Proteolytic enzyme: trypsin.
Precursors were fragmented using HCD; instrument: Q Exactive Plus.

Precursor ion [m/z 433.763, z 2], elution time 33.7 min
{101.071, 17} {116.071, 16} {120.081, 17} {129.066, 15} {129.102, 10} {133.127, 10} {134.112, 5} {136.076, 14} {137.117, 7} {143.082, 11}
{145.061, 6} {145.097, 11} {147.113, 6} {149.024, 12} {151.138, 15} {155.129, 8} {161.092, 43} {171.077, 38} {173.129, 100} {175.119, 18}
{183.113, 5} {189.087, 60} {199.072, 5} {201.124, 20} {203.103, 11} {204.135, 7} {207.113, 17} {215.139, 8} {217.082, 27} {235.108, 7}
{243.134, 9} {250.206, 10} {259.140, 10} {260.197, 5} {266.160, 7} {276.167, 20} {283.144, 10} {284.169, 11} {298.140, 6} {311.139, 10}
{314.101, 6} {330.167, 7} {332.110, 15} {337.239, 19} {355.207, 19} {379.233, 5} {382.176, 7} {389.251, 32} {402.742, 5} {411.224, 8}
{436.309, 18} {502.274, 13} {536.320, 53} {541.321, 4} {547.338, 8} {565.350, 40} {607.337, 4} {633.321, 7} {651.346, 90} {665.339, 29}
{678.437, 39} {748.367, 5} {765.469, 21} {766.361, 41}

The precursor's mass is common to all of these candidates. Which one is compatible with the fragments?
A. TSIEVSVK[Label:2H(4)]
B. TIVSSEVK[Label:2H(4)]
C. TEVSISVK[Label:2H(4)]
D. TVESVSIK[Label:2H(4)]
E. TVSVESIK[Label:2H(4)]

Result: A, TSIEVSVK[Label:2H(4)]. Matched b and y ions per candidate: 8 for A, 4 for B, 5 for C, 4 for D and 3 for E.

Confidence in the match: near certain
Peak assignments: 133.127 [y1-H2O], 134.112 [y1-NH3], 151.138 [y1], 161.092 [a2], 171.077 [b2-H2O], 189.087 [b2], 250.206 [y2], 330.167 [internal-SIE], 337.239 [y3], 436.309 [y4], 547.338 [y5-H2O], 565.350 [y5], 678.437 [y6], 765.469 [y7]